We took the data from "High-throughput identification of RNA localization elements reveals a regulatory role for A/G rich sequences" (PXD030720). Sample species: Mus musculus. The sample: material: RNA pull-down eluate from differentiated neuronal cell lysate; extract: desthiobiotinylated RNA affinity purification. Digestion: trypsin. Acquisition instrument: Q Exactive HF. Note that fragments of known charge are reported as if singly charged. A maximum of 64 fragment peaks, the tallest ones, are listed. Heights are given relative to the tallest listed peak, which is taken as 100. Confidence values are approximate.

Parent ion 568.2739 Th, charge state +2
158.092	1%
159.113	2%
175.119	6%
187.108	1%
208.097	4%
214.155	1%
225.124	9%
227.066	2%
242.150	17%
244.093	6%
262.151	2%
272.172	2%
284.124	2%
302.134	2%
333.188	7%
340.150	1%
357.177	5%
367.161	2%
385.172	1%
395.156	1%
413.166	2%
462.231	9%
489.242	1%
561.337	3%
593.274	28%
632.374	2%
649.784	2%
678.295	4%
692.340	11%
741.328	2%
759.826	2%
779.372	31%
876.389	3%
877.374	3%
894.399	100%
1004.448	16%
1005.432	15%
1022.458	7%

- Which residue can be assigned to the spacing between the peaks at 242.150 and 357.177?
  Here the gap is 115.027, a match for aspartate (D) with its residue mass of 115.027.

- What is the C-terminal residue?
  It is arginine (R).

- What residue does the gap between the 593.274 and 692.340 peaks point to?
  Between the peaks lies a gap of 99.066, matching valine (V), for which the residue mass is 99.068.

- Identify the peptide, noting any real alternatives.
  LQDSVMEASR
Probability: 0.99

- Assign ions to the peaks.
  158.092: y1-NH3+
159.113: internal-SV-CO
175.119: y1+
187.108: internal-SV
214.155: a2+
225.124: b2-NH3+
242.150: b2+
244.093: internal-QD
262.151: y2+
284.124: internal-DSV-H2O
302.134: internal-DSV
333.188: y3+
340.150: b3-NH3+
357.177: b3+
462.231: y4+
593.274: y5+
692.340: y6+
779.372: y7+
876.389: y8-H2O+
877.374: y8-NH3+
894.399: y8+
1004.448: y9-H2O+
1005.432: y9-NH3+
1022.458: y9+

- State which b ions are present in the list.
  b2 and b3.

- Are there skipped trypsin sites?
  Missed sites: 0.